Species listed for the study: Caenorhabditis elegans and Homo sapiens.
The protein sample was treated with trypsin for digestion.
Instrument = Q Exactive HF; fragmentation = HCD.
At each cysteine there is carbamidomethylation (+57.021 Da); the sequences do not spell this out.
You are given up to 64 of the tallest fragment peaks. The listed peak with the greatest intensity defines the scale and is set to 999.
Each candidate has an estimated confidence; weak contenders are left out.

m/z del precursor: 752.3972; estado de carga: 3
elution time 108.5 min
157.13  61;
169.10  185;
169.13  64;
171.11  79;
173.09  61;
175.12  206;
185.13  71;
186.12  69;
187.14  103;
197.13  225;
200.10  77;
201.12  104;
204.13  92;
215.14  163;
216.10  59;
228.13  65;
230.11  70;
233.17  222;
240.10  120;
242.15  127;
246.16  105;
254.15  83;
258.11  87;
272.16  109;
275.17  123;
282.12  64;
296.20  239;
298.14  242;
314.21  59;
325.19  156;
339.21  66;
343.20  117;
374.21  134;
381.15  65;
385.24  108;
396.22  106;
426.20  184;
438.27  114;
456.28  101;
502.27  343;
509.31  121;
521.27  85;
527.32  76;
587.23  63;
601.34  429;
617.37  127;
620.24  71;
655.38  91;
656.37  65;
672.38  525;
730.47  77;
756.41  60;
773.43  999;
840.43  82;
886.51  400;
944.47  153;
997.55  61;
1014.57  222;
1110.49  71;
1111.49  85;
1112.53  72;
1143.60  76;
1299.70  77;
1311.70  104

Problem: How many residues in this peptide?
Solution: A total of 22 residues.

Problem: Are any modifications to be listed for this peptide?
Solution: No modifications to list.

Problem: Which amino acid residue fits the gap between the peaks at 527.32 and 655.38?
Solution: The gap equals 128.06 and corresponds to glutamine (Q), which has a residue mass of 128.06.

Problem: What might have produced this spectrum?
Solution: LTVAAAQSSDPAEQLTAVQQAR
Estimated confidence: high

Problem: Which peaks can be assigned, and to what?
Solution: int(PA) = 169.10 | int(VA) = 171.11 | int(TA) = 173.09 | y1 = 175.12 | a2 = 187.14 | b2-H2O = 197.13 | int(AQ) = 200.10 | int(TV) = 201.12 | b2 = 215.14 | int(QS) = 216.10 | int(VQ) = 228.13 | int(EQ-CO) = 230.11 | int(EQ-H2O) = 240.10 | int(QL) = 242.15 | y2 = 246.16 | int(TVA-H2O) = 254.15 | int(EQ) = 258.11 | int(TVA) = 272.16 | b3-H2O = 296.20 | int(PAE) = 298.14 | b3 = 314.21 | int(QLT-H2O) = 325.19 | int(QLT) = 343.20 | y3 = 374.21 | b4 = 385.24 | int(PAEQ) = 426.20 | b5-H2O = 438.27 | b5 = 456.28 | y4 = 502.27 | b6-H2O = 509.31 | b6 = 527.32 | y5 = 601.34 | b7 = 655.38 | y6 = 672.38 | y7 = 773.43 | y8 = 886.51 | b10 = 944.47 | y9-NH3 = 997.55 | y9 = 1014.57 | y12 = 1311.70

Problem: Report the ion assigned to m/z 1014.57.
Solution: Ion y9 is the peak at m/z 1014.57: the last 9 residues (QLTAVQQAR), charge 1+.

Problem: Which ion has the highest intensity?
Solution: Peak at m/z 773.43, assigned y7: the last 7 residues (TAVQQAR), charge 1+.

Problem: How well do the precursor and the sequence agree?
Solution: Referenced to the computed m/z of 752.3924, the error is +6.4 ppm.